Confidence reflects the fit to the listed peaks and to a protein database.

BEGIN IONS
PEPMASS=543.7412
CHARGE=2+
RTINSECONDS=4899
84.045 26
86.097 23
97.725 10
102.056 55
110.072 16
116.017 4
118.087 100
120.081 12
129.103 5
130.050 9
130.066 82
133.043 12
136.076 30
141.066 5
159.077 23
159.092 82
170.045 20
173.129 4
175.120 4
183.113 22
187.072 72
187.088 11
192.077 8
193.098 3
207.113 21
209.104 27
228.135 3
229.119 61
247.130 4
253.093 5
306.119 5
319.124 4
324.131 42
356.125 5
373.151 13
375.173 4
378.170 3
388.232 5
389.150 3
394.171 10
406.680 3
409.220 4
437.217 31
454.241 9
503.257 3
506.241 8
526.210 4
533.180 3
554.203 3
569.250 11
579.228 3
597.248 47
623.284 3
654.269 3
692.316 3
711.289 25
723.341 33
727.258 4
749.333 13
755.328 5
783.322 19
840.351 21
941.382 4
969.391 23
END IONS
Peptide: AHDLC(cam)WGEV (confidence 99%)
PTMs: carbamidomethylation on C5; Formula: C47H67N13O15S; Calculated mass: 1085.4600 Da; Precursor mass error: +7.2 ppm; Matched intensity: 65%; Bond coverage: 7 of 8; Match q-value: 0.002; Cleavage: one end was not made by the enzyme
Identified fragments:
84.045	immonium E-H2O
86.097	immonium L/I
102.056	immonium E
110.072	immonium H
118.087	y1
133.043	immonium C(cam)
159.077	internal-GE-CO
159.092	immonium W
187.072	internal-GE
209.104	b2
229.119	y2-H2O
247.130	y2
253.093	internal-HD
306.119	b3-H2O
324.131	b3
373.151	internal-WGE
389.150	internal-DLC(cam)
409.220	a4
437.217	b4
526.210	internal-HDLC(cam)
533.180	internal-C(cam)WGE
569.250	a5
597.248	b5
755.328	a6
783.322	b6
840.351	b7
969.391	b8

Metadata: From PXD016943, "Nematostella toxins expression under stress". Species: Nematostella vectensis. Conditions of this sample: material: whole polyps (3 females pooled); strain: North Carolina population; treatment: control (20 °C, normal conditions). Digestion protease: trypsin. Instrument = Q Exactive; fragmentation = HCD.